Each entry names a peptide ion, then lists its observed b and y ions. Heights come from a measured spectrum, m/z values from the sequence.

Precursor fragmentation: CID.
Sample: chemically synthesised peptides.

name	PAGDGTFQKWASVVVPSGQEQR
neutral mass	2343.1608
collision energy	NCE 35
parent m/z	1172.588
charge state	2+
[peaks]
617.300[20] "y5"
646.283[10] "b7"
704.332[20] "y6"
774.342[40] "b8"
801.385[999] "y7"
900.453[310] "y8"
902.437[120] "b9"
999.522[240] "y9"
1002.518[380] "y18++"
1060.032[30] "y19++"
1088.516[140] "b10"
1098.590[90] "y10"
1124.061[20] "y21++"
1159.553[30] "b11"
1185.622[170] "y11"
1246.585[30] "b12"
1256.659[210] "y12"
1345.654[100] "b13"
1442.739[230] "y13"
1444.722[190] "b14"
1543.790[380] "b15"
1570.834[70] "y14"
1698.892[20] "y15"
1845.961[10] "y16"

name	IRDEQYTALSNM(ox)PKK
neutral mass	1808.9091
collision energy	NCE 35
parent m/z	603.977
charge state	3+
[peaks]
270.192[30] "b2"
275.208[20] "y2"
317.173[10] "y5++"
321.664[30] "b5++"
360.689[70] "y6++"
372.261[160] "y3"
385.219[80] "b3"
403.196[80] "b6++"
417.231[200] "y7++"
452.750[140] "y8++"
453.719[280] "b7++"
489.238[240] "b8++"
503.273[160] "y9++"
514.262[80] "b4"
519.296[60] "y4"
545.780[80] "b9++"
584.805[60] "y10++"
589.296[40] "b10++"
633.339[220] "y5"
642.321[330] "b5"
646.318[20] "b11++"
648.834[20] "y11++"
713.356[70] "y12++"
719.835[90] "b12++"
720.371[999] "y6"
770.869[100] "y13++"
805.384[320] "b6"
832.409[130] "b14++"
833.455[599] "y7"
904.492[420] "y8"
906.432[250] "b7"
977.469[440] "b8"
1005.540[120] "y9"
1090.553[80] "b9"
1168.603[10] "y10"
1177.585[10] "b10"
1438.663[40] "b12"

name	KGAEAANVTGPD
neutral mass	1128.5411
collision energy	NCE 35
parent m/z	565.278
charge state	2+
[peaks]
186.124[21] "b2"
231.098[838] "y2"
257.161[32] "b3"
288.119[623] "y3"
371.198[32] "b8++"
386.203[64] "b4"
389.167[687] "y4"
450.233[75] "b10++"
457.241[140] "b5"
488.235[226] "y5"
498.759[763] "b11++"
528.278[247] "b6"
602.278[193] "y6"
642.321[150] "b7"
673.315[118] "y7"
741.389[924] "b8"
744.352[97] "y8"
842.437[978] "b9"
873.395[32] "y9"
899.458[999] "b10"
944.432[21] "y10"
996.511[11] "b11"
1001.453[11] "y11"

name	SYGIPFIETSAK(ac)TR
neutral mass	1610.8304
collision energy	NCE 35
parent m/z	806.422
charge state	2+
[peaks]
251.103[30] "b2"
308.124[120] "b3"
421.208[110] "b4"
446.272[20] "y3"
517.309[30] "y4"
596.322[320] "y10++"
604.341[30] "y5"
652.864[20] "y11++"
665.329[20] "b6"
681.375[30] "y12++"
705.389[60] "y6"
778.413[60] "b7"
834.432[90] "y7"
907.456[20] "b8"
947.516[30] "y8"
1008.504[10] "b9"
1094.584[10] "y9"
1095.536[30] "b10"
1166.573[10] "b11"
1191.637[999] "y10"
1336.678[20] "b12"
1361.742[10] "y12"

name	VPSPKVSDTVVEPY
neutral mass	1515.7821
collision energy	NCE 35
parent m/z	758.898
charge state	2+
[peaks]
279.134[390] "y2"
408.177[40] "y3"
505.779[20] "b10++"
507.245[10] "y4"
555.314[30] "b11++"
606.313[10] "y5"
608.377[20] "b6"
617.322[10] "y11++"
619.835[140] "b12++"
660.838[10] "y12++"
668.361[80] "b13++"
695.409[20] "b7"
707.361[10] "y6"
709.364[50] "y13++"
810.436[20] "b8"
911.483[20] "b9"
1010.552[140] "b10"
1109.620[320] "b11"
1233.636[10] "y11"
1238.663[999] "b12"

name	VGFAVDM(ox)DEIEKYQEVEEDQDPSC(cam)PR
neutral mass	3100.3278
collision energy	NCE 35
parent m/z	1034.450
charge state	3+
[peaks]
366.161[15] "y6++"
375.203[46] "b4"
430.190[15] "y7++"
432.202[77] "y3"
474.271[92] "b5"
487.703[46] "y8++"
519.234[61] "y4"
552.225[46] "y9++"
589.298[77] "b6"
616.287[999] "y5"
666.280[46] "y11++"
675.816[61] "b12++"
731.314[307] "y6"
736.333[92] "b7"
757.348[230] "b13++"
794.831[31] "y13++"
821.377[154] "b14++"
851.360[92] "b8"
859.373[261] "y7"
876.362[169] "y14++"
885.898[215] "b15++"
935.432[200] "b16++"
940.410[246] "y15++"
974.400[492] "y8"
980.403[369] "b9"
999.954[369] "b17++"
1004.931[307] "y16++"
1061.473[108] "y17++"
1064.475[154] "b18++"
1093.487[92] "b10"
1103.442[400] "y9"
1121.988[169] "b19++"
1183.508[169] "y19++"
1186.018[323] "b20++"
1222.530[200] "b11"
1232.485[400] "y10"
1243.531[753] "b21++"
1257.026[61] "y20++"
1292.058[61] "b22++"
1314.539[353] "y21++"
1331.553[154] "y11"
1335.574[61] "b23++"
1350.625[92] "b12"
1364.073[169] "y22++"
1399.592[123] "y23++"
1415.589[292] "b24++"
1460.596[138] "y12"
1464.115[123] "b25++"
1501.637[46] "y25++"
1513.688[61] "b13"
1588.654[15] "y13"
1641.746[46] "b14"
1770.789[31] "b15"
1869.858[61] "b16"

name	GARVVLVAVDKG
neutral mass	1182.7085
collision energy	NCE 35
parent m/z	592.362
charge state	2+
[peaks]
204.134[110] "y2"
285.167[30] "b3"
319.161[160] "y3"
383.750[50] "b8++"
384.235[30] "b4"
400.747[20] "y8++"
418.230[70] "y4"
433.285[20] "b9++"
483.304[100] "b5"
489.267[180] "y5"
490.798[40] "b10++"
528.332[20] "y10++"
554.846[20] "b11++"
563.851[20] "y11++"
596.388[50] "b6"
695.456[559] "b7"
701.419[40] "y7"
766.493[569] "b8"
800.488[20] "y8"
865.562[999] "b9"
899.556[30] "y9"
980.589[859] "b10"

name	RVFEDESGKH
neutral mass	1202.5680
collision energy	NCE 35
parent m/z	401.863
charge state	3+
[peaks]
156.077[291] "y1"
214.616[208] "y4++"
256.177[125] "b2"
279.138[208] "y5++"
324.161[999] "b5++"
336.651[333] "y6++"
341.193[166] "y3"
428.225[416] "y4"
532.288[375] "b4"
557.268[83] "y5"
647.315[624] "b5"
672.295[83] "y6"
776.357[125] "b6"

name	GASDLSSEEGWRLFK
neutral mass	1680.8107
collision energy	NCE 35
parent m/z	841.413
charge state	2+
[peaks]
294.181[80] "y2"
331.125[70] "b4"
407.265[100] "y3"
444.209[110] "b5"
468.259[10] "y7++"
531.241[60] "b6"
563.366[280] "y4"
576.296[40] "y9++"
618.273[10] "b7"
619.812[140] "y10++"
638.284[100] "b12++"
676.354[999] "y11++"
694.826[90] "b13++"
733.867[210] "y12++"
747.316[60] "b8"
749.446[130] "y5"
768.360[170] "b14++"
777.383[490] "y13++"
806.467[679] "y6"
812.902[80] "y14++"
876.358[80] "b9"
933.380[40] "b10"
935.510[430] "y7"
1064.552[240] "y8"
1119.459[60] "b11"
1151.584[500] "y9"
1238.616[659] "y10"
1275.560[250] "b12"
1351.700[100] "y11"
1388.644[270] "b13"
1535.713[310] "b14"
1553.759[130] "y13"

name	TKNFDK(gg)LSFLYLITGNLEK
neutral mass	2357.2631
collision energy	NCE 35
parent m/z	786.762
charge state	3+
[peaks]
276.155[40] "y2"
331.179[10] "y6++"
344.193[100] "b3"
387.721[10] "y7++"
389.239[60] "y3"
424.717[50] "b6++"
444.263[20] "y8++"
481.259[30] "b7++"
491.261[60] "b4"
503.282[160] "y4"
524.775[140] "b8++"
525.795[70] "y9++"
560.304[999] "y5"
582.337[40] "y10++"
598.309[140] "b9++"
606.288[150] "b5"
654.851[360] "b10++"
655.871[250] "y11++"
661.352[819] "y6"
699.387[60] "y12++"
736.383[729] "b11++"
755.929[190] "y13++"
774.436[749] "y7"
792.925[110] "b12++"
848.426[80] "b6"
849.467[849] "b13++"
876.998[30] "y14++"
887.520[500] "y8"
899.991[899] "b14++"
928.501[210] "b15++"
934.512[60] "y15++"
961.510[210] "b7"
985.523[120] "b16++"
1008.046[170] "y16++"
1042.065[250] "b17++"
1048.542[80] "b8"
1050.583[440] "y9"
1065.068[30] "y17++"
1106.586[310] "b18++"
1129.115[40] "y18++"
1163.667[80] "y10"
1195.611[60] "b9"
1308.695[80] "b10"
1310.735[60] "y11"
1397.767[10] "y12"
1471.758[20] "b11"

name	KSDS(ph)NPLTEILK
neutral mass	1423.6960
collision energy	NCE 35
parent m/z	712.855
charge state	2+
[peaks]
216.134[40] "b2"
260.197[220] "y2"
331.161[280] "b3"
355.131[120] "b6++"
358.731[140] "y6++"
373.281[330] "y3"
407.258[70] "y7++"
411.673[220] "b7++"
462.197[210] "b8++"
464.279[70] "y8++"
498.160[360] "b4"
502.324[470] "y4"
547.778[410] "y9++"
583.260[480] "b10++"
603.371[490] "y5"
605.292[310] "y10++"
612.203[559] "b5"
639.802[220] "b11++"
648.808[450] "y11++"
813.508[999] "y7"
822.339[160] "b7"
923.387[180] "b8"
927.551[500] "y8"
1052.430[430] "b9"
1094.549[300] "y9"
1165.514[350] "b10"
1209.576[90] "y10"
1278.598[410] "b11"
1296.608[270] "y11"

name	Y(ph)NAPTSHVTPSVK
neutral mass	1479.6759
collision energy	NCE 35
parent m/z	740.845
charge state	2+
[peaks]
246.181[90] "y2"
315.695[20] "y6++"
333.213[70] "y3"
358.080[300] "b2"
384.224[30] "y7++"
426.158[20] "b7++"
427.740[30] "y8++"
429.117[280] "b3"
430.266[999] "y4"
475.692[40] "b8++"
478.264[60] "y9++"
526.170[50] "b4"
526.790[420] "y10++"
531.314[430] "y5"
562.309[480] "y11++"
574.742[80] "b10++"
618.258[50] "b11++"
619.330[60] "y12++"
627.217[140] "b5"
630.382[210] "y6"
667.792[120] "b12++"
714.249[210] "b6"
767.441[140] "y7"
851.308[110] "b7"
854.473[150] "y8"
950.377[420] "b8"
955.521[90] "y9"
1051.424[549] "b9"
1052.573[999] "y10"
1123.611[120] "y11"
1235.509[40] "b11"
1237.654[50] "y12"
1334.578[90] "b12"

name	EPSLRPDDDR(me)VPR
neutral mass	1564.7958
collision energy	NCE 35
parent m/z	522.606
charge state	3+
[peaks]
271.182[160] "y4++"
272.172[20] "y2"
328.696[999] "y5++"
371.240[20] "y3"
386.209[130] "y6++"
443.723[20] "y7++"
455.717[10] "b8++"
492.249[70] "y8++"
513.230[220] "b9++"
598.289[10] "b10++"
626.841[20] "y10++"
647.823[20] "b11++"
696.349[10] "b12++"
795.400[30] "b7"
910.427[170] "b8"
1025.453[10] "b9"